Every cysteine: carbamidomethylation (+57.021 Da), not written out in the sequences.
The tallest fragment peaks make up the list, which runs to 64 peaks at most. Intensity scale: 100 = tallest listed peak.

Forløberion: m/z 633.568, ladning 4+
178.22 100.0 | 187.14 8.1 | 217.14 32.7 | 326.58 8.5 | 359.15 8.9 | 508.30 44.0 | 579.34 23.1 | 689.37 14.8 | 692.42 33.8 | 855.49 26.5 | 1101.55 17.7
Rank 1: MLDEMK(gg)DNLLLDMYLAPHVR, 90%
PTMs: a diglycine remnant of ubiquitin on K6
Molecular formula: C110H179N29O33S3
Share of listed intensity explained: 56%
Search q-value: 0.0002
Protein's organism: Homo sapiens
Measured neutral mass: 2530.243 Da
Residues the ladder does not order: M1-L11, D12-M13, P17-R20
Fragment annotation:
mz,ion
508.30,y4
579.34,y5 +A
692.42,y6 +L
855.49,y7 +Y
1101.55,y9 +DM
217.14,a2

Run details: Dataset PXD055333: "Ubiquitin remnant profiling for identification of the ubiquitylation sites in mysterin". Sample origin: Homo sapiens. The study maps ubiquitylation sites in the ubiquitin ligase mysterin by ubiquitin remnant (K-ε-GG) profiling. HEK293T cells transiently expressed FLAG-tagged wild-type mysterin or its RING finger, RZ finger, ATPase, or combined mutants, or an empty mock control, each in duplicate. Conditions of this sample: strain: HEK293T; material: cells; genotype: mysterin RING finger and RZ finger mutant (H4014N/H4509A) overexpression; extract: K-ε-GG ubiquitin remnant peptide enrichment. Cleavage enzyme: trypsin. MS/MS on Orbitrap Fusion Lumos, fragmentation by HCD.